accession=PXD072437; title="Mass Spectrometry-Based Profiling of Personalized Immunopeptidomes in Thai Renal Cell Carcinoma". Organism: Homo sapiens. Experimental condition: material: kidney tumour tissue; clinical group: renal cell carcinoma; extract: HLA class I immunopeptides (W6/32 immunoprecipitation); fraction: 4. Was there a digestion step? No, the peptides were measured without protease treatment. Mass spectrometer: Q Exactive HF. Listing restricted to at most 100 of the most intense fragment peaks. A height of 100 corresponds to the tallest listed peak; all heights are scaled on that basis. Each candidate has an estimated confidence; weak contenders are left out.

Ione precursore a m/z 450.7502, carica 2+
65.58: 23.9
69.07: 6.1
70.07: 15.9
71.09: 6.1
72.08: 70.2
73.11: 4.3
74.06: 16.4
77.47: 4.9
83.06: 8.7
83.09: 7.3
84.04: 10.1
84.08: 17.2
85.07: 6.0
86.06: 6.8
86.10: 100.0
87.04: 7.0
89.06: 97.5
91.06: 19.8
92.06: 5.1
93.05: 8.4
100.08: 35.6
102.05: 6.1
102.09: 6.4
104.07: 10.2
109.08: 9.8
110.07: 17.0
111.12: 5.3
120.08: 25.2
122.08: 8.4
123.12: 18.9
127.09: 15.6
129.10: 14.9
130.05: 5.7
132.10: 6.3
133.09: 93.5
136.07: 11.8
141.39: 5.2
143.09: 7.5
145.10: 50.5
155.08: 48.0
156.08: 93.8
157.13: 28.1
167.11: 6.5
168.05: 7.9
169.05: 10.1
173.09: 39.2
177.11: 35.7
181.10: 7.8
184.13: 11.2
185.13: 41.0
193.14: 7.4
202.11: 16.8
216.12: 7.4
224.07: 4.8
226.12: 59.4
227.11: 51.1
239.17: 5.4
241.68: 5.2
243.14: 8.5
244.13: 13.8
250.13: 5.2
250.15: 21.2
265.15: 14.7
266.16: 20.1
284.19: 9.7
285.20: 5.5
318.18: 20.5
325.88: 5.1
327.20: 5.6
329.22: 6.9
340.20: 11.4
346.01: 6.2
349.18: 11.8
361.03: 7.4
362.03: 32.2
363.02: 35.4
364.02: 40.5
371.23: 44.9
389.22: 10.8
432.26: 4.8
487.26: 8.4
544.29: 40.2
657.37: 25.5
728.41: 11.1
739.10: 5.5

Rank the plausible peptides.
ATALGFLAH (near certain)

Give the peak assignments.
m/z 86.10: imm(L/I)
m/z 156.08: y1
m/z 226.12: b3-H2O
m/z 227.11: y2
m/z 145.10: a2
m/z 155.08: b2-H2O
m/z 544.29: y5
m/z 173.09: b2
m/z 657.37: y6
m/z 120.08: imm(F)
m/z 318.18: LGF internal
m/z 110.07: imm(H)
m/z 74.06: imm(T)
m/z 244.13: b3
m/z 340.20: y3
m/z 728.41: y7
m/z 389.22: ALGF internal
m/z 487.26: y4

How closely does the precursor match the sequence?
Theoretical m/z 450.7505; mass error -0.7 ppm.

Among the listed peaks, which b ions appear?
b2 and b3.

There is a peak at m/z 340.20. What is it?
m/z 340.20 is assigned as y3, that is, the last 3 residues (LAH), charge 1+.

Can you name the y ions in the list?
y1, y2, y3, y4, y5, y6 and y7.